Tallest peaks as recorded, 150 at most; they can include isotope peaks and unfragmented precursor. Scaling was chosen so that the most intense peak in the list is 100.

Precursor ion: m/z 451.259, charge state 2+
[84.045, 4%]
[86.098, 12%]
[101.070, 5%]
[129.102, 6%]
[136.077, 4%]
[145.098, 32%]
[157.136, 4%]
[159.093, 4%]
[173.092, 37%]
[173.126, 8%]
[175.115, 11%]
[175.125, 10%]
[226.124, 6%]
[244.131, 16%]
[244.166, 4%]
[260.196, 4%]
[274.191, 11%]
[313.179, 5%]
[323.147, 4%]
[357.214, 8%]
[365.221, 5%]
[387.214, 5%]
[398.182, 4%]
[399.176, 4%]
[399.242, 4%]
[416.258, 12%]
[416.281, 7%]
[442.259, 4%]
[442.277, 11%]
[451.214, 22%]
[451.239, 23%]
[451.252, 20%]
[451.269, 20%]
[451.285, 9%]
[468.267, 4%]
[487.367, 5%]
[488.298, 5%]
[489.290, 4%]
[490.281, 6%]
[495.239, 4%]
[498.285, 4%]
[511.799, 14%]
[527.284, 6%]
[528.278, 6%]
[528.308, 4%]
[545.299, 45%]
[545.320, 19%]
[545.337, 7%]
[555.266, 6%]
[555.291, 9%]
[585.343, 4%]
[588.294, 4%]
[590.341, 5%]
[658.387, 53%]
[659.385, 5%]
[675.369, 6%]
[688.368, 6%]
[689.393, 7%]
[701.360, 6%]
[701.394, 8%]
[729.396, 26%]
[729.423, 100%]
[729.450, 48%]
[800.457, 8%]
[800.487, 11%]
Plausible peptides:
* TAALEQLR (almost certain)
Chemical formula: C38H68N12O13 | Bonds covered: 5 of 7 | Protein match: AT-rich interactive domain-containing protein 3B (ARID3B, Q8IVW6) | Protein positions: 418-425 | Species: Homo sapiens | Measured neutral mass: 900.503 Da | Order not shown by the fragments: Q6-R8
Annotation: 729.423 [y6] | 658.387 [y5] | 545.299 [y4] | 173.092 [b2] | 145.098 [a2] | 244.131 [b3] | 416.258 [y3] | 86.098 [Imm-L/I] | 800.457 [y7] | 357.214 [b4] | 528.278 [y4-17] | 527.284 [y4-18] | 101.070 [Imm-Q] | 365.221 [y6(2+)] | 659.385 [y5 13C] | 84.045 [Imm-E-18] | 442.259 [parent-18(2+)] | 399.242 [y3-17]

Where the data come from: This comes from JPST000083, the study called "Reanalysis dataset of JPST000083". Taxonomy: Homo sapiens. Recorded for this sample: strain: 414C2 induced pluripotent stem cell line; material: cells. Protein digestion was performed with trypsin. Acquired on TripleTOF 5600.